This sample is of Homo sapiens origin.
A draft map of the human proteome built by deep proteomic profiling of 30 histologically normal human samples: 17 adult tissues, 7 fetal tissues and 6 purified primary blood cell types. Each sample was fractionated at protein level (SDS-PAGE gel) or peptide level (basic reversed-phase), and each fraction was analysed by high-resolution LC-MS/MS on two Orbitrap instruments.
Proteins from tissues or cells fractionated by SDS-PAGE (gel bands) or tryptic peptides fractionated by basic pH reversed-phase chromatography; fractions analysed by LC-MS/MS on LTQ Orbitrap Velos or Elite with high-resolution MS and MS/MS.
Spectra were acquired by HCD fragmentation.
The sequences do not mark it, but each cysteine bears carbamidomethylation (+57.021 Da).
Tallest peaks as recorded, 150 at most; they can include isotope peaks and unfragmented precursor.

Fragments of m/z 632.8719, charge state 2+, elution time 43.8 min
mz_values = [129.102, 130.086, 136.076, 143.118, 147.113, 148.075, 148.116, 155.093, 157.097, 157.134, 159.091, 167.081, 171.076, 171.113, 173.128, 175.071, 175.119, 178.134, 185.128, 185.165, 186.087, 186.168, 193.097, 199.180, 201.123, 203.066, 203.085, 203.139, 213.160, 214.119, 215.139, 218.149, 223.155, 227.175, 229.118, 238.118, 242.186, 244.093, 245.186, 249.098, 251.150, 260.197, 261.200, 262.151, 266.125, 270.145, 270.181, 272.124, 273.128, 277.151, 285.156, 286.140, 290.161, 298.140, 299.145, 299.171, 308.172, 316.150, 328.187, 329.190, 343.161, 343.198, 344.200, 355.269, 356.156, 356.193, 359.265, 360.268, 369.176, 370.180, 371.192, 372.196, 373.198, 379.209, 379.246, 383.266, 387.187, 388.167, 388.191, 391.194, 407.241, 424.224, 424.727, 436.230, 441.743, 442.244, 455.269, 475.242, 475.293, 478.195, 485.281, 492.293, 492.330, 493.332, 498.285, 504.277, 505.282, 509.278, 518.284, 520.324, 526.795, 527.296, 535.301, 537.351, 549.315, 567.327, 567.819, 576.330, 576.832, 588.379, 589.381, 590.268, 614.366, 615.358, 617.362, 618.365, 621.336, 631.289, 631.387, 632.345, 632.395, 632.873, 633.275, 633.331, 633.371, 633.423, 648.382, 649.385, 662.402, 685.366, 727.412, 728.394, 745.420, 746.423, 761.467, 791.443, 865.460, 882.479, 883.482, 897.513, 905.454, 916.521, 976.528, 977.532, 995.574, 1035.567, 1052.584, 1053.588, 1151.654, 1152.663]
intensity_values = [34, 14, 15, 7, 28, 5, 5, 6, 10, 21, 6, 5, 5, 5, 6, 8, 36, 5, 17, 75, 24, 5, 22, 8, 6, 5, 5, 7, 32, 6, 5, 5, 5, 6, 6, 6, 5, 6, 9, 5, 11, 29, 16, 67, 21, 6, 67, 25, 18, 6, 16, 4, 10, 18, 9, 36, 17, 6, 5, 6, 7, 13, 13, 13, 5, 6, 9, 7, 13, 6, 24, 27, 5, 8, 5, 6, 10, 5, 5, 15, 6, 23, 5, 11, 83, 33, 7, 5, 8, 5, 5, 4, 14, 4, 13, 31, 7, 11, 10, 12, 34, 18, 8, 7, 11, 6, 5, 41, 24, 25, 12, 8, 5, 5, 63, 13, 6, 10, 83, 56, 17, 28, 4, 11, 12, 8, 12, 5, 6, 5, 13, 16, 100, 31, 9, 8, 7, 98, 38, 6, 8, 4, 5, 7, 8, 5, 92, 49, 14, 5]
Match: IVGLHQLLESR
Est. probability: 0.99
PTMs: none; Error: -0.5 ppm; Explained intensity: 58%; Species: Homo sapiens; Residues the ladder does not order: none
Interpreted peaks:
  175.119 y1
  262.151 y2
  391.194 y3
  504.277 y4
  617.362 y5
  745.420 y6
  882.479 y7
  441.743 y7²⁺
  498.285 y8²⁺
  1052.584 y9
  526.795 y9²⁺
  1151.654 y10
  576.330 y10²⁺
  213.160 b2
  270.181 b3
  383.266 b4
  520.324 b5
  648.382 b6
  761.467 b7
  727.412 y6-H2O
  728.394 y6-NH3
  865.460 y7-NH3
  1035.567 y9-NH3
  518.284 y9-NH3²⁺
  567.327 y10-H2O²⁺
  567.819 y10-NH3²⁺
  185.165 a2
  242.186 a3
  355.269 a4
  492.330 a5
  632.873 p²⁺
  129.102 internal VG-CO
  143.118 internal GL-CO
  157.097 internal VG
  171.113 internal GL
  199.180 internal LL-CO
  223.155 internal LH-CO
  227.175 internal LL
  251.150 internal LH
  266.125 internal HQ
  308.172 internal GLH
  379.209 internal LHQ
  407.241 internal VGLH
  436.230 internal GLHQ
  492.293 internal LHQL
  186.168 a2 isotope
  442.244 y7²⁺ isotope
  493.332 a5 isotope
  505.282 y4 isotope
  527.296 y9²⁺ isotope
  576.832 y10²⁺ isotope
  618.365 y5 isotope
  633.371 p²⁺ isotope
  649.385 b6 isotope
  746.423 y6 isotope
  883.482 y7 isotope
  1053.588 y9 isotope
  1152.663 y10 isotope